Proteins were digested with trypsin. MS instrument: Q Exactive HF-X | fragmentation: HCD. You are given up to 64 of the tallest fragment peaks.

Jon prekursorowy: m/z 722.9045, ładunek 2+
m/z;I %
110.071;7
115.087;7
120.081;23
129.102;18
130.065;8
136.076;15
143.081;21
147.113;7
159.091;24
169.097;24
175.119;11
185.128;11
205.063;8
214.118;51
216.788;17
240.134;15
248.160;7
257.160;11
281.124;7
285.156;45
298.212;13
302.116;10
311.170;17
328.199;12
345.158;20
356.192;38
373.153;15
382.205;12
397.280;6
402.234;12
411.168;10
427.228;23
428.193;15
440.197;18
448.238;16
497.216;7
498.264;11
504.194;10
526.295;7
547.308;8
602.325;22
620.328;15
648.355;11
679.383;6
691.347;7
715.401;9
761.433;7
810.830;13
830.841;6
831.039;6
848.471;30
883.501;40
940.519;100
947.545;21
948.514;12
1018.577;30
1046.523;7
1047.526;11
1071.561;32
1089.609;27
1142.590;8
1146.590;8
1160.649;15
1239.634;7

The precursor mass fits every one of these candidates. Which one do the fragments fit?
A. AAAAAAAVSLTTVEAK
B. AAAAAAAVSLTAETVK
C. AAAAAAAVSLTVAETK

Option C. A count of matched b and y ions gives 15 for A, 15 for B and 17 for C.

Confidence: almost certain
Identified fragments:
- 147.11: y1
- 248.16: y2
- 448.24: y4
- 547.31: y5
- 648.36: y6
- 761.43: y7
- 848.47: y8
- 947.55: y9
- 1018.58: y10
- 1089.61: y11
- 1160.65: y12
- 143.08: b2
- 214.12: b3
- 285.16: b4
- 356.19: b5
- 427.23: b6
- 498.26: b7
- 129.10: y1-H2O
- 115.09: a2
- 257.16: a4
- 328.20: a5
Probably mixed in: M(ox)GPAMGPALGAGIER (2+), giving y1 175.12, b2 205.06, b3 302.12, b4 373.15, b5 504.19, y6 602.33, y9 883.50, y10 940.52, y11 1071.56, y12 1142.59